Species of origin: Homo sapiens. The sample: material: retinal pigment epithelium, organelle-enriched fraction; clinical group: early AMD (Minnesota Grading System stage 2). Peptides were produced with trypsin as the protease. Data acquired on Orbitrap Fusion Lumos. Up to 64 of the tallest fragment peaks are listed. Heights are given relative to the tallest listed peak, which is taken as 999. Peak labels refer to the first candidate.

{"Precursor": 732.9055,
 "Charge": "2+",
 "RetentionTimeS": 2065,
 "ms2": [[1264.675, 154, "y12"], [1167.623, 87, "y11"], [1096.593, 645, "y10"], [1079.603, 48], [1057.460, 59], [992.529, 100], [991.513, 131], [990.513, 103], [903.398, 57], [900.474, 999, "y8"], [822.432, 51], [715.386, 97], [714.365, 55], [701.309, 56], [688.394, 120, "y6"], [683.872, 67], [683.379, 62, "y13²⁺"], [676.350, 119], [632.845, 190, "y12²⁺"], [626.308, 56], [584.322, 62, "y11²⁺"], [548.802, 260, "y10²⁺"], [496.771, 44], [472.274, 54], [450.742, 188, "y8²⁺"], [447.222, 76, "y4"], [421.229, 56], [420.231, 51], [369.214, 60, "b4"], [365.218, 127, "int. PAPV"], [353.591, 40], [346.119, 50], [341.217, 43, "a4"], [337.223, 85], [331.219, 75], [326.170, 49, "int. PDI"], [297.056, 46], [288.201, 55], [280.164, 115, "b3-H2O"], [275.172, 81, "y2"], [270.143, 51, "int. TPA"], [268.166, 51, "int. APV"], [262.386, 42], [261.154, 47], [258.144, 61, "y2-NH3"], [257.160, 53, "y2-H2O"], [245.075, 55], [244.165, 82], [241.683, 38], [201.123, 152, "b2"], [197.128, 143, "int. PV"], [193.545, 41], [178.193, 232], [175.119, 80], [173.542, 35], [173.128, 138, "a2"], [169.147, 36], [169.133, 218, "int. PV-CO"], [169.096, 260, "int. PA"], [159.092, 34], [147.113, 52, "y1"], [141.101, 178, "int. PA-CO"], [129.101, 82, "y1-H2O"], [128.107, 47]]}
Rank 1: VTPAPVPDIKGDQK
Confidence: high
PTMs: none | Chemical formula: C65H109N17O21 | Matched intensity: 67% | Bond coverage: 9 of 13 | Measured neutral mass: 1463.796 Da | Termini: one end was not made by the enzyme | Residues whose order the peaks leave open: P5-V6, P7-D8, I9-K10, G11-D12